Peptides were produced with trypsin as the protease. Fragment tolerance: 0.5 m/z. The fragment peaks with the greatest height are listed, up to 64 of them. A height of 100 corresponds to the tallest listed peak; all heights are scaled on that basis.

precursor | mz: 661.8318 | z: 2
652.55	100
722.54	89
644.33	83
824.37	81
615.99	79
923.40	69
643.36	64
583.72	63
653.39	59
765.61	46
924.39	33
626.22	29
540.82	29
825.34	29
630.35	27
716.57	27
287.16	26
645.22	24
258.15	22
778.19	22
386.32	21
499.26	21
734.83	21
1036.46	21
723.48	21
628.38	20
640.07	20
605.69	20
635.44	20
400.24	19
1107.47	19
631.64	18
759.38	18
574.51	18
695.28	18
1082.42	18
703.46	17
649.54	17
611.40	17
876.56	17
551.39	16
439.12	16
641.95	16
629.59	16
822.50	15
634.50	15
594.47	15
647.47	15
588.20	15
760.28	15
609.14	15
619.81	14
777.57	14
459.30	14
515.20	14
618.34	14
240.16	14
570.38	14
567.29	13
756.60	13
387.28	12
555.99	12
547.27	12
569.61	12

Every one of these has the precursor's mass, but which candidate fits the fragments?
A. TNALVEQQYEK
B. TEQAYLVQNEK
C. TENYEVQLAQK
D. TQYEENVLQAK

The answer is TNALVEQQYEK, option A. Matches (b and y ions) = 13 for A, 2 for B, 3 for C and 4 for D.

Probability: 99%
Labelled peaks:
mz,ion
258.15,y2-H2O
287.16,b3
400.24,b4
439.12,y3
499.26,b5
567.29,y4
628.38,b6
652.55,p-H2O^2+
695.28,y5
824.37,y6
825.34,y6 13C
923.40,y7
924.39,y7 13C
1036.46,y8
1107.47,y9